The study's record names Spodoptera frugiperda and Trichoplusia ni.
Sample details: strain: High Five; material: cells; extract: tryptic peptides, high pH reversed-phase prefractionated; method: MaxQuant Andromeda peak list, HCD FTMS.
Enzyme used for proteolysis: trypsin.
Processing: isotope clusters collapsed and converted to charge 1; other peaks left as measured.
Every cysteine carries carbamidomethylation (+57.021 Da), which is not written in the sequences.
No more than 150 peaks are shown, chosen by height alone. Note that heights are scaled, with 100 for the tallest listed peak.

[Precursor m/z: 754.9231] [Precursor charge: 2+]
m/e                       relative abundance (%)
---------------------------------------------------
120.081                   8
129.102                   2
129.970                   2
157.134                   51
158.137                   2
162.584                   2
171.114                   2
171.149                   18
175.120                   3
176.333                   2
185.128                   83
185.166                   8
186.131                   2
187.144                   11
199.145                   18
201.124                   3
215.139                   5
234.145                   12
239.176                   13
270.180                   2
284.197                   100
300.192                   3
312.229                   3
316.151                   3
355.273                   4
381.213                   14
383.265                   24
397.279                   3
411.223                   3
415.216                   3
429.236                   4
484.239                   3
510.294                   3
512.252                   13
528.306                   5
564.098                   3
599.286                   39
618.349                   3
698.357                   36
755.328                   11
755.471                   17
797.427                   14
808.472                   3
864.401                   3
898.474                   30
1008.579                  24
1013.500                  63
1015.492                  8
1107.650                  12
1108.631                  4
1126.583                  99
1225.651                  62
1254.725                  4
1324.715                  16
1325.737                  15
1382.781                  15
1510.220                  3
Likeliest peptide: AIVVLDTVVSMFSK, high
Mods: none
Formula: C69H117N15O20S
Calculated mass: 1507.8320 Da
Precursor mass error: -0.2 ppm
Cleavages seen: 11 of 13
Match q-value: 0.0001
Protein's organism: Trichoplusia ni
Precursor neutral mass: 1507.832 Da
Ion assignments: [(284.197, "b3"), (1126.583, "y10"), (185.128, "b2"), (1013.500, "y9"), (1225.651, "y11"), (157.134, "a2"), (599.286, "y5"), (698.357, "y6"), (898.474, "y8"), (383.265, "b4"), (199.145, "internal-VV"), (171.149, "internal-VV-CO"), (1324.715, "y12"), (381.213, "y3"), (797.427, "y7"), (512.252, "y4"), (234.145, "y2"), (120.081, "immonium F"), (355.273, "a4"), (429.236, "internal-VLDT"), (312.229, "internal-IVV"), (415.216, "internal-DTVV"), (201.124, "internal-TV"), (316.151, "internal-DTV"), (300.192, "internal-TVV"), (186.131, "b2 iso1"), (158.137, "a2 iso1"), (129.102, "y1-H2O")]